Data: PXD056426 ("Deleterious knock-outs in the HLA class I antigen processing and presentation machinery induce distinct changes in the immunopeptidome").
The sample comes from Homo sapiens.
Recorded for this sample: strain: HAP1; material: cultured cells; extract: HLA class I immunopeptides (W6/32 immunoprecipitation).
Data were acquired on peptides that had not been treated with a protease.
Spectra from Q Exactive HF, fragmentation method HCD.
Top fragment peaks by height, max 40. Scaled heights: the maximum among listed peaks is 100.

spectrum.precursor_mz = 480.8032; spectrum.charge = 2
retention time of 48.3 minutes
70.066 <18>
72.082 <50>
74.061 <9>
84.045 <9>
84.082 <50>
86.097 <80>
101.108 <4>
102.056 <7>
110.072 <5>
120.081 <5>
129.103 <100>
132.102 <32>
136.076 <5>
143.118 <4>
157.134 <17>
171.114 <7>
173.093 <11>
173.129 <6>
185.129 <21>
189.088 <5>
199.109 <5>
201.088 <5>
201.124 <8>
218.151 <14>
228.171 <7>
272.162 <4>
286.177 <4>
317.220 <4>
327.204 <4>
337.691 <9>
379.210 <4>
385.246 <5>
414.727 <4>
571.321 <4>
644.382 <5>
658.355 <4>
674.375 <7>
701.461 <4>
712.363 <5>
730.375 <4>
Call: KMTVAIVKA
Estimated probability: 0.90
Modified residues: none; Elemental formula: C43H81N11O11S; Calculated mass: 959.5838 Da; Precursor error: +8.4 ppm; Share of listed intensity explained: 43%; Protein match: Dual specificity mitogen-activated protein kinase kinase 7 (MAP2K7, O14733); Location: 221-229; Organism: Homo sapiens; Measured neutral mass: 959.592 Da; Order not fixed by the main ion series: K1-M2, T3-I6, K8-A9
Fragment assignments:
70.066 <18> n/a
72.082 <50> V immonium
74.061 <9> T immonium
84.045 <9> n/a
84.082 <50> K-NH3 immonium
86.097 <80> L/I immonium
101.108 <4> a1
102.056 <7> n/a
110.072 <5> n/a
120.081 <5> n/a
129.103 <100> n/a
132.102 <32> n/a
136.076 <5> n/a
143.118 <4> n/a
157.134 <17> n/a
171.114 <7> n/a
173.093 <11> n/a
173.129 <6> n/a
185.129 <21> n/a
189.088 <5> n/a
199.109 <5> n/a
201.088 <5> n/a
201.124 <8> y2-NH3
218.151 <14> y2
228.171 <7> n/a
272.162 <4> int. TVA
286.177 <4> n/a
317.220 <4> y3
327.204 <4> n/a
337.691 <9> n/a
379.210 <4> n/a
385.246 <5> int. TVAI
414.727 <4> n/a
571.321 <4> n/a
644.382 <5> b6
658.355 <4> n/a
674.375 <7> n/a
701.461 <4> y7
712.363 <5> n/a
730.375 <4> n/a